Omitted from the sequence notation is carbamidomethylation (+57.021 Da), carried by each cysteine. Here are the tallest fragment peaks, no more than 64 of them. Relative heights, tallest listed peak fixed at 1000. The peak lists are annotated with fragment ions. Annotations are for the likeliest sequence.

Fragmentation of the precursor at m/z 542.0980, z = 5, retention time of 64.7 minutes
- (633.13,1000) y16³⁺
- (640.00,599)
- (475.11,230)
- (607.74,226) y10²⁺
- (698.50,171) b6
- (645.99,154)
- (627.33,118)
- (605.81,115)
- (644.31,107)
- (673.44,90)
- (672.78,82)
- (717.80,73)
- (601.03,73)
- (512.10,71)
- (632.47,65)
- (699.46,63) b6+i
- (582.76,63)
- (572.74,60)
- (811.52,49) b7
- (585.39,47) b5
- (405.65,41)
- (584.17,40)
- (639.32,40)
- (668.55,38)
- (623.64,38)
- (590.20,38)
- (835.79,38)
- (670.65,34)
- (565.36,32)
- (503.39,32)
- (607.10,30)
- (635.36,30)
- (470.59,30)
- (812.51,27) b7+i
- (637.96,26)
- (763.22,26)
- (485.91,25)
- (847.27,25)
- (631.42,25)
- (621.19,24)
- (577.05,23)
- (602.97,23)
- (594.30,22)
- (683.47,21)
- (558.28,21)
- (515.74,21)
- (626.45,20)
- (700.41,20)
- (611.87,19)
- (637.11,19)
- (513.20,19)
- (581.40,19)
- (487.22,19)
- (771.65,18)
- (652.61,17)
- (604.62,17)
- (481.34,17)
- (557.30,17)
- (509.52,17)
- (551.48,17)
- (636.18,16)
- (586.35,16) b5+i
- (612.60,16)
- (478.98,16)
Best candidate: DRLAELIPEKQAEIKKFRAEHGQ
Assignment confidence: 0.90
Error: -2.8 ppm | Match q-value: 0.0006 | Organism: Schizosaccharomyces pombe | Neutral mass: 2705.454 Da | Stretches of unproven order: D1-E5, P8-E13, I14-Q23

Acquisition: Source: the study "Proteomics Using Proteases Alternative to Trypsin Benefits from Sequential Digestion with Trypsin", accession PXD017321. Taxon: Schizosaccharomyces pombe OY26. Experimental condition: strain: oy26; material: whole cell lysate; extract: in-gel digest with AspN. Enzymatic digestion was performed using Asp-N. Fragmentation: CID; instrument: LTQ Orbitrap Elite. The fragment scans are low resolution (about ±0.5 m/z).